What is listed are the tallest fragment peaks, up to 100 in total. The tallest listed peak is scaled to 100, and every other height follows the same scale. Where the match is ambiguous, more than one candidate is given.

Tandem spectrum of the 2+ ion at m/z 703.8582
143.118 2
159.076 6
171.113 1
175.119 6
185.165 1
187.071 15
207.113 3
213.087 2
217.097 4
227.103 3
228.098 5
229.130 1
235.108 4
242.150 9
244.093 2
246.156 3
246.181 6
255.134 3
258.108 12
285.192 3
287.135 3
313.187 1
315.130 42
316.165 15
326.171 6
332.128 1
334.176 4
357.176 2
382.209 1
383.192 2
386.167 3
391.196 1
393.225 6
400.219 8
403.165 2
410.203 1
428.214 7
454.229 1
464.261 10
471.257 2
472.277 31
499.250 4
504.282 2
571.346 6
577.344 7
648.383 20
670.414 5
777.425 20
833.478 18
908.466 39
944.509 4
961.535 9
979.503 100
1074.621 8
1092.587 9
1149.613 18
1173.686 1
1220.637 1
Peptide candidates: {"DAAGIAMEAIAFAR": "99%"}
Modifications: none; Formula: C61H99N17O19S; Precursor error: -0.4 ppm; Intensity explained: 70%; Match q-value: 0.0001; From protein: Signal recognition particle receptor subunit alpha (Srpra, Q9DBG7); Residues: 495-508
Labelled peaks:
- internal GI-CO, 143.118
- a2, 159.076
- internal GI, 171.113
- y1, 175.119
- b2, 187.071
- y2-NH3, 229.130
- internal AGI, 242.150
- y2, 246.156
- b3, 258.108
- a4, 287.135
- internal AAGI, 313.187
- b4, 315.130
- internal AME, 332.128
- y3, 393.225
- a5, 400.219
- internal AMEA, 403.165
- b5-H2O, 410.203
- b5, 428.214
- y4, 464.261
- a6, 471.257
- b6, 499.250
- y5, 577.344
- y6, 648.383
- y7, 777.425
- y8, 908.466
- y9, 979.503
- y10, 1092.587
- y11, 1149.613
- y12, 1220.637

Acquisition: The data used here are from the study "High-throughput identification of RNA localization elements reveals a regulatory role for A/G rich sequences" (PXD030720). Sample from Mus musculus. The study identifies RNA sequence elements in mouse 3′ UTRs that direct transcripts to neurites, using a massively parallel reporter assay in neuronal cell lines. Proteins binding the identified localization elements were found by pull-down with desthiobiotinylated RNA probes from lysates of differentiated CAD or N2a cells, followed by LC-MS/MS. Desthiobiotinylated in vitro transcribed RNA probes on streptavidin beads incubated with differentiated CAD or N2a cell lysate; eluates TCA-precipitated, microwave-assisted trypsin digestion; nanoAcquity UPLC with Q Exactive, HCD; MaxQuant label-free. Recorded for this sample: material: RNA pull-down eluate from differentiated neuronal cell lysate; extract: desthiobiotinylated RNA affinity purification. Cleaved with trypsin. Measurements were performed with Q Exactive HF as the instrument. Fragment m/z values are singly charged equivalents where a charge could be assigned, and as recorded otherwise.